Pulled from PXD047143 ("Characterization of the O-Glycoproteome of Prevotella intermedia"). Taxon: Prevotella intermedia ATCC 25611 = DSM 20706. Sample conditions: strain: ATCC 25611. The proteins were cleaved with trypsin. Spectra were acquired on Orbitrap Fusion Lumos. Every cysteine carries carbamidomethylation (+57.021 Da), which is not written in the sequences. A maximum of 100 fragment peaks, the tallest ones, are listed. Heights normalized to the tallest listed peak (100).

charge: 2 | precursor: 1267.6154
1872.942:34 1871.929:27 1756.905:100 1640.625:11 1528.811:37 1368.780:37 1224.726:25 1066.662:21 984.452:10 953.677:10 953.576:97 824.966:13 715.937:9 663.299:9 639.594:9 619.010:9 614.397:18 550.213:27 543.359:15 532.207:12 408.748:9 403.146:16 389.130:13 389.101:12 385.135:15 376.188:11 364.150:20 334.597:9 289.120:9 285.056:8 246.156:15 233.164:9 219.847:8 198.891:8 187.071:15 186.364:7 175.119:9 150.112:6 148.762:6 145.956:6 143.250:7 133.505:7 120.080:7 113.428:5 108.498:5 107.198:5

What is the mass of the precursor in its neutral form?
2533.216 Da, where the mass equals 2 times (m/z − 1.00728).

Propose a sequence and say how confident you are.
GETDFIDPMCGSGTLPIEAALIAR - 99%

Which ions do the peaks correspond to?
Imm-F 120.080, y1 175.119, b2 187.071, y2 246.156, int(TDF) 364.150, int(DFI) 376.188, b4-H2O 385.135, int(PMC) 389.130, b4 403.146, b5-H2O 532.207, y5 543.359, b5 550.213, y6 614.397, b6 663.299, y9 953.576, y10 1066.662, y12 1224.726, y14 1368.780, y15 1528.811, y17 1756.905, y18 1871.929, y18 isotope 1872.942

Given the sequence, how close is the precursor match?
Using the theoretical m/z of 1267.6169, one obtains an error of -1.2 ppm.